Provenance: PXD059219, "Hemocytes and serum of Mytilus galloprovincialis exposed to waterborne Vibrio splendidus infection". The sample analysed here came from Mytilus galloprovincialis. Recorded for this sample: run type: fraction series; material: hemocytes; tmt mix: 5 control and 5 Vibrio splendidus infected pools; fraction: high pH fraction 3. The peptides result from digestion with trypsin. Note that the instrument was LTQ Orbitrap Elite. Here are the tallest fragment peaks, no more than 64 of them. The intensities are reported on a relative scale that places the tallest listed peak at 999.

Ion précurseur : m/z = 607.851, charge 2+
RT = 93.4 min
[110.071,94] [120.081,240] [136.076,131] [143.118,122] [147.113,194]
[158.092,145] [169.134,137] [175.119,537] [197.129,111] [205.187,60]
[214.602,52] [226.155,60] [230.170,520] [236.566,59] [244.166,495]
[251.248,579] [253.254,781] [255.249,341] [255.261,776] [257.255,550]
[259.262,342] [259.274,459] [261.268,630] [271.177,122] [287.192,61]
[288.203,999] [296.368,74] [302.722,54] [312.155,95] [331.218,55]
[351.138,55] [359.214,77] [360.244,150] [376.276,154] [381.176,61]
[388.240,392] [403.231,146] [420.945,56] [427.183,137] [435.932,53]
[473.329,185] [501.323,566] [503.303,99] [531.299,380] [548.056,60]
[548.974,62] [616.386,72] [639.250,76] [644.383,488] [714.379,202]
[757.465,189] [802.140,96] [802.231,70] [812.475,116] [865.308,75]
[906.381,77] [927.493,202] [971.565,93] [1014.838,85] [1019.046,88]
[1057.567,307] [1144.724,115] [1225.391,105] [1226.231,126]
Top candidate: (tmt)-GTIPVDDLR, 0.99
Modifications: a TMT 6/10/11-plex tag on the N-terminus
Calculated mass: 1213.6869 Da
Cleavages seen: 6 of 8
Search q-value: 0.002
Observed mass: 1213.687 Da
Ions assigned:
y1 175.12
y2 288.20
y3 403.23
y6 714.38
b1 287.19
b2 388.24
b3 501.32
b6 812.48
b7 927.49
y1-NH3 158.09
y2-NH3 271.18
a2 360.24
a3 473.33
internal-PVD 312.16
internal-PVDD 427.18
intact tag 230.17